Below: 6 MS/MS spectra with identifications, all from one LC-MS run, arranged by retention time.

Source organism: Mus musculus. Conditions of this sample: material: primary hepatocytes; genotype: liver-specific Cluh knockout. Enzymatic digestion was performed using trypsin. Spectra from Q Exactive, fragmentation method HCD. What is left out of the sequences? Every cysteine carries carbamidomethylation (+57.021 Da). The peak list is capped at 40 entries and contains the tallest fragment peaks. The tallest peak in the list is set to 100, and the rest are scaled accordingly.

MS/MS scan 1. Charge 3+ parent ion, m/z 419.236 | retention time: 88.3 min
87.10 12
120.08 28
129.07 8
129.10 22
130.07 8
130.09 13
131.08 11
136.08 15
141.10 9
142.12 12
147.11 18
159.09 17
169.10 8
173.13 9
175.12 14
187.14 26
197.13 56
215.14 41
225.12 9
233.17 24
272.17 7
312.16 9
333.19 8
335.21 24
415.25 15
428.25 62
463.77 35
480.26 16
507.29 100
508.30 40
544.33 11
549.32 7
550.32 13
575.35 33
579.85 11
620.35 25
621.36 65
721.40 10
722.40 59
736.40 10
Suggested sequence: ELSAWIQRPR
Estimated confidence: firm
Source protein: Hydroxyproline dehydrogenase (Prodh2, Q8VCZ9) | Organism: Mus musculus | Residues whose order the peaks leave open: E1-L2, I6-R8
Matched peaks:
507.29 y8^2
428.25 y6^2
215.14 a2
463.77 y7^2
335.21 y5^2
159.09 imm W
175.12 y1
225.12 b2-H2O
312.16 b3-H2O
272.17 y2

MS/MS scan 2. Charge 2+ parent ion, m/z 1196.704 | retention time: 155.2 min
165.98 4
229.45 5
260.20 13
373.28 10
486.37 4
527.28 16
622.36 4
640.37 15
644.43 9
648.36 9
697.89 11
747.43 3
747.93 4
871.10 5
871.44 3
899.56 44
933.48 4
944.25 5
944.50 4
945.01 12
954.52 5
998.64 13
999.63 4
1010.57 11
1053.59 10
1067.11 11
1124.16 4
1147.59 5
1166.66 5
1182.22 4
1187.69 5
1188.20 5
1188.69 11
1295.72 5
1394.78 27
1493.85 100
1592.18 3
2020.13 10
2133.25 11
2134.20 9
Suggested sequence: LTIQNRQAQIEVVPSASALIIK
Estimated confidence: good
Source protein: Large ribosomal subunit protein uL11 (Rpl12, P35979) | Organism: Mus musculus | Residues whose order the peaks leave open: L1-Q9, P14-A16, S17-A18, I21-K22
Matched peaks:
1493.85 b13
899.56 y9
1394.78 b12
527.28 internal-PSASAL
998.64 y10
260.20 y2
945.01 b18-H2O^2
1010.57 b19^2
697.89 b12^2
1067.11 b20^2
1053.59 b9
373.28 y3
2020.13 b19
648.36 b11^2
644.43 y6
1295.72 b11
1187.69 parent-H2O^2
1166.66 b10
1188.20 parent-NH3^2
486.37 y4
747.93 b13^2+i
747.43 b13^2

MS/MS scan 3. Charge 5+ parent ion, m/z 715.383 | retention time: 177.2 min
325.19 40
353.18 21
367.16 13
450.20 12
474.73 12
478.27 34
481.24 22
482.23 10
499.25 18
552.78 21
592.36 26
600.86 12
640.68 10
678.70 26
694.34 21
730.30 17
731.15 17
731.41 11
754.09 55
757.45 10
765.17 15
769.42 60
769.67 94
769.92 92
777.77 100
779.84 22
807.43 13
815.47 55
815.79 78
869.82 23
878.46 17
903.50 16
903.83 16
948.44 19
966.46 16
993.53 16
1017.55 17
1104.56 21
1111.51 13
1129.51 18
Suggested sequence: QAGIEPGPDTYLALLNAHAERGDIGQVRQILEK
Estimated confidence: good
Source protein: Leucine-rich PPR motif-containing protein, mitochondrial (Lrpprc, Q6PB66) | Organism: Mus musculus | Residues whose order the peaks leave open: Q1-E5, P6-D9, A17-D23, I24-K33
Matched peaks:
777.77 y21^3
815.47 y22^3
754.09 y20^3
678.70 y18^3
592.36 y10^2
869.82 y23^3
481.24 b5-H2O
353.18 b4-NH3
948.44 b10-H2O
499.25 b5
1129.51 b11
1017.55 y18^2
903.50 y24^3
966.46 b10
367.16 internal-PGPD
1111.51 b11-H2O
640.68 y17^3

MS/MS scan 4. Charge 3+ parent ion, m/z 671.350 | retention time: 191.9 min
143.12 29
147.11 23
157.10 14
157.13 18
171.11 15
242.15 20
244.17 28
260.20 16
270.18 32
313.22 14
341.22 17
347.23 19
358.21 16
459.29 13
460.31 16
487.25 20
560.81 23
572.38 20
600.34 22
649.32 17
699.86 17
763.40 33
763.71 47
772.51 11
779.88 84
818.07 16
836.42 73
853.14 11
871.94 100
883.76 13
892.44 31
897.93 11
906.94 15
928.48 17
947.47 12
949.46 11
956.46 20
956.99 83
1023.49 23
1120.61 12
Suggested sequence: VGLAICYDMRFPELSLK
Estimated confidence: firm
Source protein: Deaminated glutathione amidase (Nit1, Q8VDK1) | Organism: Mus musculus | Residues whose order the peaks leave open: Y7-D8, M9-E13
Matched peaks:
871.94 y14^2
779.88 y12^2
956.99 y16^2
836.42 y13^2
270.18 b3
143.12 internal-GL-CO
147.11 y1
560.81 y9^2
242.15 internal-GLA
487.25 internal-FPEL
347.23 y3
341.22 b4
699.86 y11^2
928.48 y15^2
260.20 y2
460.31 y4
171.11 internal-GL
313.22 a4
157.10 b2
1120.61 y9

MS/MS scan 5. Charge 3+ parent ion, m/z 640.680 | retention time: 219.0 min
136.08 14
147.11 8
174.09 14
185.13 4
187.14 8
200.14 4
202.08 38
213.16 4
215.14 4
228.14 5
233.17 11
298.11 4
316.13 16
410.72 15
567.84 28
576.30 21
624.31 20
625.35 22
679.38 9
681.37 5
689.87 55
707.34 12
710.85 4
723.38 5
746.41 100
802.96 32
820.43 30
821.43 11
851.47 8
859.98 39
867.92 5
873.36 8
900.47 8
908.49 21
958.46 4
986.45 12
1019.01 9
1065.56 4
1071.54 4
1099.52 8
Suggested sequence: NSNILEDLETLRLFSR
Estimated confidence: good
Source protein: Coatomer subunit delta (Arcn1, Q5XJY5) | Organism: Mus musculus | Residues whose order the peaks leave open: N1-S2, L8-R16
Matched peaks:
746.41 y12^2
689.87 y11^2
859.98 y14^2
202.08 b2
802.96 y13^2
567.84 y9^2
625.35 y10^2
316.13 b3
174.09 a2
821.43 b14-NH3^2
187.14 internal-TL-CO
851.47 y14-NH3^2
228.14 internal-NI
200.14 internal-NI-CO
215.14 internal-TL
298.11 b3-H2O

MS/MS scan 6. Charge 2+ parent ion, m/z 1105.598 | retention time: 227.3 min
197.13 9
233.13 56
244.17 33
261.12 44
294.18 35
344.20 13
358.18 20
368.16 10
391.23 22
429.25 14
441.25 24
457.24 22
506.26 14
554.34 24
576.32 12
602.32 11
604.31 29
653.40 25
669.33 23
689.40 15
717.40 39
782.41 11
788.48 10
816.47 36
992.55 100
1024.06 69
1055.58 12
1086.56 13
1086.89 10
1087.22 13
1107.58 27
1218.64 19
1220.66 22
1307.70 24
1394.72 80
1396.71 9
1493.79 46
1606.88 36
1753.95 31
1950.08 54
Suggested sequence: YPPVFLVSSLDPLLYDFPK
Estimated confidence: firm
Residues whose order the peaks leave open: P12-L13, P18-K19
Matched peaks:
992.55 y8
1394.72 y12
1024.06 y18^2
233.13 a2
1950.08 y17
1493.79 y13
261.12 b2
717.40 b6
1606.88 y14
816.47 b7
294.18 internal-PPV
244.17 y2
1753.95 y15
604.31 b5
1107.58 y9
653.40 internal-PPVFLV
554.34 internal-PPVFL
441.25 internal-PPVF
1307.70 y11
669.33 y5
391.23 y3
1220.66 y10
358.18 b3
1218.64 b11
689.40 a6
506.26 y4
344.20 internal-PVF
576.32 a5
602.32 y10-NH3^2
782.41 y6
788.48 a7
197.13 internal-PV